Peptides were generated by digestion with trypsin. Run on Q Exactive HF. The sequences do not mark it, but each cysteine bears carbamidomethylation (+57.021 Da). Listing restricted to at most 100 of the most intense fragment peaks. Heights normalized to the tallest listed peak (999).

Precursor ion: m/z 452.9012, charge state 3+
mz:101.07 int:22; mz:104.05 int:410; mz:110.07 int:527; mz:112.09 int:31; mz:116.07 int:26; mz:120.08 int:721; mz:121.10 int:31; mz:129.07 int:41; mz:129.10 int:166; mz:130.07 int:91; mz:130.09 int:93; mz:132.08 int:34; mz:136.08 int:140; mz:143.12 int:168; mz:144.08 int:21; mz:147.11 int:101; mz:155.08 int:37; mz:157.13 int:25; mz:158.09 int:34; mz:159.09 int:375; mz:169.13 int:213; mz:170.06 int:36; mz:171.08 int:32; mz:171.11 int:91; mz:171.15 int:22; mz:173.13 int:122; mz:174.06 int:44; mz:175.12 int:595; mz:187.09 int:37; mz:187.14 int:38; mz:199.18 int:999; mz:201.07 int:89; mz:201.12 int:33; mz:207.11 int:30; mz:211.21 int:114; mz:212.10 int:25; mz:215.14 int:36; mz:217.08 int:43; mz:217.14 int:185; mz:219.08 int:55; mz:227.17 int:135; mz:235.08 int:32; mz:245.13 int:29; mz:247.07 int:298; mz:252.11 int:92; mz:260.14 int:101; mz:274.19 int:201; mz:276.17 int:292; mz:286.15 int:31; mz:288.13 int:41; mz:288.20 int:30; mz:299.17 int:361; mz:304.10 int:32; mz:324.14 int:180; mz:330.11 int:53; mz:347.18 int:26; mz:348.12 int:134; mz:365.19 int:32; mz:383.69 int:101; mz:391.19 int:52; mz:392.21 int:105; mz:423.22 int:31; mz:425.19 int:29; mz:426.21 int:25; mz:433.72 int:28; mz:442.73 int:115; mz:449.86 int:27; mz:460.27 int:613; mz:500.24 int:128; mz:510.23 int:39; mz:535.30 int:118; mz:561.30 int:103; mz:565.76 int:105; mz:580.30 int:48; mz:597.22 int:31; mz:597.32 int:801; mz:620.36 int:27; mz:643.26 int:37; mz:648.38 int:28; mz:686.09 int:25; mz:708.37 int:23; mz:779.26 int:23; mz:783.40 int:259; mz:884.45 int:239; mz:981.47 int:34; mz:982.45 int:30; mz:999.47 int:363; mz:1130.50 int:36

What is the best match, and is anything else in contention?
#1 LIMDTWHWVR - 99%

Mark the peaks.
175.12 = y1+; 274.19 = y2+; 460.27 = y3+; 597.32 = y4+; 299.17 = y4++; 783.40 = y5+; 392.21 = y5++; 884.45 = y6+; 442.73 = y6++; 999.47 = y7+; 500.24 = y7++; 565.76 = y8++; 227.17 = b2+; 158.09 = y1-NH3+; 580.30 = y4-NH3+; 383.69 = y5-NH3++; 433.72 = y6-H2O++; 981.47 = y7-H2O+; 982.45 = y7-NH3+; 199.18 = a2+; 217.08 = DT internal; 217.14 = IM-CO internal; 219.08 = MD-CO internal; 245.13 = IM internal; 247.07 = MD internal; 260.14 = TW-CO internal; 288.13 = TW internal; 324.14 = WH internal; 330.11 = MDT-H2O internal; 348.12 = MDT internal; 423.22 = HWV internal; 425.19 = TWH internal; 510.23 = WHW internal; 104.05 = imm(M); 110.07 = imm(H); 112.09 = imm(R-NH3); 159.09 = imm(W)

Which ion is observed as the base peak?
Assignment for m/z 199.18: a2+, i.e. the first 2 residues (LI), charge 1+, minus CO.